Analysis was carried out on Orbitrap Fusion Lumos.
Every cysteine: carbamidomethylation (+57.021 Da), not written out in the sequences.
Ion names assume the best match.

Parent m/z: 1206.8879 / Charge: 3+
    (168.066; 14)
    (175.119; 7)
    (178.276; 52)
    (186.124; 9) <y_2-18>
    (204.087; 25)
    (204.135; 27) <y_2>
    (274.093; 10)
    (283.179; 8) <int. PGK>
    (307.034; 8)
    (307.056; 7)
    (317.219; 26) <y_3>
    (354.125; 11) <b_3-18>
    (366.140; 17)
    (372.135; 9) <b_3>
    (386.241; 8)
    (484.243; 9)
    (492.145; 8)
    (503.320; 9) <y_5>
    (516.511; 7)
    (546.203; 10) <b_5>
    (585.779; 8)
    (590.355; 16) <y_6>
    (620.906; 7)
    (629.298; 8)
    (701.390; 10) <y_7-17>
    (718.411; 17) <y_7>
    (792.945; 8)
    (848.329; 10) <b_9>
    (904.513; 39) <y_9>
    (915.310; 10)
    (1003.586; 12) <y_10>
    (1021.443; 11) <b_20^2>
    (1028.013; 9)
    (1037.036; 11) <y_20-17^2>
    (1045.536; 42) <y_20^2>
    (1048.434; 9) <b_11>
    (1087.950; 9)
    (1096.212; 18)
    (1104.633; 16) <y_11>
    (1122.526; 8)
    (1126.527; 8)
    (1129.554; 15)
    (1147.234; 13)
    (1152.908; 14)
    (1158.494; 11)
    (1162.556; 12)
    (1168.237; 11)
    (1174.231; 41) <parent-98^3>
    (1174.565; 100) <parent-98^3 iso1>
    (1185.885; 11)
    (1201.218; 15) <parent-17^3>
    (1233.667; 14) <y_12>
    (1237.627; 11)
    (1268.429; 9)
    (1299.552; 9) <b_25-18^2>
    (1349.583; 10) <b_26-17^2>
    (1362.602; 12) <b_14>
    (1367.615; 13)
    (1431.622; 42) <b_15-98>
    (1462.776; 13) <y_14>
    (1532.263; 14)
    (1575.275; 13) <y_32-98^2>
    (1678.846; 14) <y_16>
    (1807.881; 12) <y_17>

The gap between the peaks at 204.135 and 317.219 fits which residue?
Difference 113.084, in line with leucine or isoleucine (L/I) (residue mass 113.084).

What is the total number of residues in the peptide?
Residues: 35.

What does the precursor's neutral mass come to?
The expression (m/z − 1.00728) × 3 evaluates to 3617.642 Da.

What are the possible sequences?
{"M[Oxidation]SHSSSGSASLSQVS[Phospho]PGKETDQTETVSVQSSVLGK": "fairly high", "M[Oxidation]SHSSSGSASLS[Phospho]QVSPGKETDQTETVSVQSSVLGK": "very low"}
Too few site-determining ions to place the modification firmly.

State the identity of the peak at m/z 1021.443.
m/z 1021.443 corresponds to b_20^2, i.e. the first 20 residues (MSHSSSGSASLSQVSPGKET), charge 2+.